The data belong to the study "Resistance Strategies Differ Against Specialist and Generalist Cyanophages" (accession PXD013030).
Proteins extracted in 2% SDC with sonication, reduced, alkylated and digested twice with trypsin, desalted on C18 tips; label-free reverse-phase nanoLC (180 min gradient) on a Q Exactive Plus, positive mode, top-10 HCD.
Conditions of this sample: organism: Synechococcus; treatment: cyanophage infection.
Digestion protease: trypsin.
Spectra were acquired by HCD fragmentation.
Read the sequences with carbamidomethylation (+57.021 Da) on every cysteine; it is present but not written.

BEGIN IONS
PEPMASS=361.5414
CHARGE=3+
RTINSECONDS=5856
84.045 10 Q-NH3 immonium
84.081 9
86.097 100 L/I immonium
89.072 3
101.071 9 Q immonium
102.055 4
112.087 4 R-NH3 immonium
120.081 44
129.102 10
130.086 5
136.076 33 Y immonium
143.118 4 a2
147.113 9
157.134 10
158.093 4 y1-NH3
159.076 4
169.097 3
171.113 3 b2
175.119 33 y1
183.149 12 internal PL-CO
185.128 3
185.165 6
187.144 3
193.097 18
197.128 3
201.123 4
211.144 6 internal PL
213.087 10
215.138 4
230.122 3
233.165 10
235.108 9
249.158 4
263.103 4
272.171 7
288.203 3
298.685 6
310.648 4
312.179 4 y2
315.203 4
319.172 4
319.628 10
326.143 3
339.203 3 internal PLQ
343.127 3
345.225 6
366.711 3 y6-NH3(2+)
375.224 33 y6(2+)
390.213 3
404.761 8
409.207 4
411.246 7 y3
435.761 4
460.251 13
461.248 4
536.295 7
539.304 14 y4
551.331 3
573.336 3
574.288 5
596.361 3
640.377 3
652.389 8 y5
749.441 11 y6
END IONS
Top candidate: IGYPLQVHR, 99%
Elemental formula: C50H79N15O12
Theoretical neutral mass: 1081.6033 Da
Share of listed intensity explained: 51%
Bonds covered: 7 of 8
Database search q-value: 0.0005
Neutral mass: 1081.602 Da